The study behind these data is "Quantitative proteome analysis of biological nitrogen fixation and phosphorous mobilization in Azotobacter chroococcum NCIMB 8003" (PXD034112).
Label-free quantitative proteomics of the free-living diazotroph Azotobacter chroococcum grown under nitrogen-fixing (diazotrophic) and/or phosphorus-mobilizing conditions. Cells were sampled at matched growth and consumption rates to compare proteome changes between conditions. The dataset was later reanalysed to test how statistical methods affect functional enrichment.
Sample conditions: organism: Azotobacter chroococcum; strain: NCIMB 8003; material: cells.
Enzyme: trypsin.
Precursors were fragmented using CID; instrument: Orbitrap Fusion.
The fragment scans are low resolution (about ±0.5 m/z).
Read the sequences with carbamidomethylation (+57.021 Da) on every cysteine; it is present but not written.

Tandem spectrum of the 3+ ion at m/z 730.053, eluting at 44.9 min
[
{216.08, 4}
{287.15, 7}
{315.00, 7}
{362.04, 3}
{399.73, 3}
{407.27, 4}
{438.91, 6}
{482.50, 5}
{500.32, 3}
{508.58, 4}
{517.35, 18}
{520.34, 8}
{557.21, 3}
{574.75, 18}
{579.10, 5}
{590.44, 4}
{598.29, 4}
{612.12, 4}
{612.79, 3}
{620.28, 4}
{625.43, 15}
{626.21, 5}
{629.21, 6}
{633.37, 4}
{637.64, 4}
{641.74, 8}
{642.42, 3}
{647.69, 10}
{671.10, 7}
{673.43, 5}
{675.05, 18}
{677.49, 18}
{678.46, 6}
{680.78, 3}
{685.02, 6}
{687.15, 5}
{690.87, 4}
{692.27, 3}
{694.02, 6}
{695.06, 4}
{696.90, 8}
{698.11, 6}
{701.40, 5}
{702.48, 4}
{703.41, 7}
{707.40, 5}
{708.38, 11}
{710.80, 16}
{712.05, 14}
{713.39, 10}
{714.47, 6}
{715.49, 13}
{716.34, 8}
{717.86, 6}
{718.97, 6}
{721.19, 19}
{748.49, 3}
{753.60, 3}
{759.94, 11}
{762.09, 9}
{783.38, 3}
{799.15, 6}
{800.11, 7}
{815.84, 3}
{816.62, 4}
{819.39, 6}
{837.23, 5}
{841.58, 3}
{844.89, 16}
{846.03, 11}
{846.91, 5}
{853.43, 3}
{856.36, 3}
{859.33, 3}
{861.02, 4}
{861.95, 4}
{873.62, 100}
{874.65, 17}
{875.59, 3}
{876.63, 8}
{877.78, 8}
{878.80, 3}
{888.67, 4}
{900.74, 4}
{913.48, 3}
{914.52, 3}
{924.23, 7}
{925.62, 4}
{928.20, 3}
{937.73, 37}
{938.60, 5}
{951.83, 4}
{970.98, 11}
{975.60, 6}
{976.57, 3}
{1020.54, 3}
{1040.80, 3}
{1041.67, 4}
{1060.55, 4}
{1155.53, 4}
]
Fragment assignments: b(3) = 216.08; b(6) = 500.32; y(9) 2+ = 517.35; b(7) = 557.21; y(10) 2+ = 574.75; y(18) 3+ = 625.43; b(14)-H2O 2+ or b(14)-NH3 2+ = 647.69; y(12) 2+ = 675.05; y(6) = 677.49; y(6) M+1 = 678.46; y(14) 2+ = 759.94; y(16) 2+ = 844.89; y(17) 2+ = 873.62; y(18) 2+ = 937.73; b(13) = 1155.53
Likeliest peptide: TGGVKGGLGLAEDRAEASIACR
Conf.: 98%
Mods: only the fixed ones
Bond coverage: 10 of 21
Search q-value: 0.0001
Observed mass: 2187.137 Da
Stretches of unproven order: T1-G3, G9-L10, A11-E12, R14-E16, A17-R22